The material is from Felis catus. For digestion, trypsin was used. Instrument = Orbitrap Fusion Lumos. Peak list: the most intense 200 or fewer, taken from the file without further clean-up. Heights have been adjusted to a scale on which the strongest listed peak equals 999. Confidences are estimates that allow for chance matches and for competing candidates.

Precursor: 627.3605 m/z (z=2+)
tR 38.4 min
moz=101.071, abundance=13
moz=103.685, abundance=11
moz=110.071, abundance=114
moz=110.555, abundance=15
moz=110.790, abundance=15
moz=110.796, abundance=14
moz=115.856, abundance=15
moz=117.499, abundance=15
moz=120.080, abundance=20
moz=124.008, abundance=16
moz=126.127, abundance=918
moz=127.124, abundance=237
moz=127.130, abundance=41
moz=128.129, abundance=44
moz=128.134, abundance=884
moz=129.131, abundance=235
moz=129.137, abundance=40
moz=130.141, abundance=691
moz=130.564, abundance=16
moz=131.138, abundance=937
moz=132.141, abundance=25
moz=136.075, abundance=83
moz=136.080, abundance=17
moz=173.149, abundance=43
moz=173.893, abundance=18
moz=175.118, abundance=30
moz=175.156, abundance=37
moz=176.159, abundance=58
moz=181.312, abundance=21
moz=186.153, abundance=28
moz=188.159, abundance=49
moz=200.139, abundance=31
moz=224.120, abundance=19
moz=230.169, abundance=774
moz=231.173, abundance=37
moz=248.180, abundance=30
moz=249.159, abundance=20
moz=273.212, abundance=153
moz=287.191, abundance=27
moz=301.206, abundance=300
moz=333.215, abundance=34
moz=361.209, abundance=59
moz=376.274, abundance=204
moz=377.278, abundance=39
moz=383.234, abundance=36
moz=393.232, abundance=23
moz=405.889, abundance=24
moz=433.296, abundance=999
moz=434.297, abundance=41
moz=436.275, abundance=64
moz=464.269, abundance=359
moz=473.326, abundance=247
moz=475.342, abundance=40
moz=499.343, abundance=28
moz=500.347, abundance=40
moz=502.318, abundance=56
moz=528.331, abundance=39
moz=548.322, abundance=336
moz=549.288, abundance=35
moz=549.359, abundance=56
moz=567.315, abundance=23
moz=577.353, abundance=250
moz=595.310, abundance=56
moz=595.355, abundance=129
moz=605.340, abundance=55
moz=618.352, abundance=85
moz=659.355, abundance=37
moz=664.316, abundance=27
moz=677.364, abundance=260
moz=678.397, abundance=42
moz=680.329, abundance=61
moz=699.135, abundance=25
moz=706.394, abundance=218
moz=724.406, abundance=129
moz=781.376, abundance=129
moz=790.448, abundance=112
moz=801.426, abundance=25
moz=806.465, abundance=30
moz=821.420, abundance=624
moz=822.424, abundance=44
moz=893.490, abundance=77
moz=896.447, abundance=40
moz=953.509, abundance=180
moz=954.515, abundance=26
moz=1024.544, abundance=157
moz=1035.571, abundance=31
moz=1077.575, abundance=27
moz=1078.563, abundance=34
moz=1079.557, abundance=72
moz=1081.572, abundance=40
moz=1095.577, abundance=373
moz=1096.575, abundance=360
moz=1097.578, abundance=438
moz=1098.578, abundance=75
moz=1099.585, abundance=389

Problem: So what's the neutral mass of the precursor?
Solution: By the relation M = (m/z − 1.00728) × 2, M is 1252.706 Da.

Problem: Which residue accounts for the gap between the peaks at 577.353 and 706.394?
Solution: The match is glutamate (E): gap 129.041, residue mass 129.043.

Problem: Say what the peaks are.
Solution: y(1) (376.27), y(2) (433.30), y(3) (548.32), y(4) (677.36), y(5) (790.45), y(6) (953.51), b(1) (301.21), b(2) (464.27), b(3) (577.35), b(4) (706.39), b(5) (821.42), y(4)-H2O (659.36), a(1) (273.21), a(2) (436.28), a(3) (549.36), a(4) (678.40), parent-H2O 2+ (618.35), immonium Y (136.08), tag ion (230.17), reporter ion (126.13), reporter ion (127.12), reporter ion (127.13), reporter ion (128.13), reporter ion (128.13), reporter ion (129.13), reporter ion (129.14), reporter ion (130.14), reporter ion (131.14), reporter ion 13C (132.14), tag ion 13C (231.17), y(1) 13C (377.28), y(2) 13C (434.30), b(5) 13C (822.42), y(6) 13C (954.52)

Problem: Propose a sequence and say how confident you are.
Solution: [TMT6plex]-AYIEN[Deamidated]GK[TMT6plex], 0.99

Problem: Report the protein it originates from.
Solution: Xaa-Arg dipeptidase (PM20D2, A0ABI7XM68), residues 323 to 329.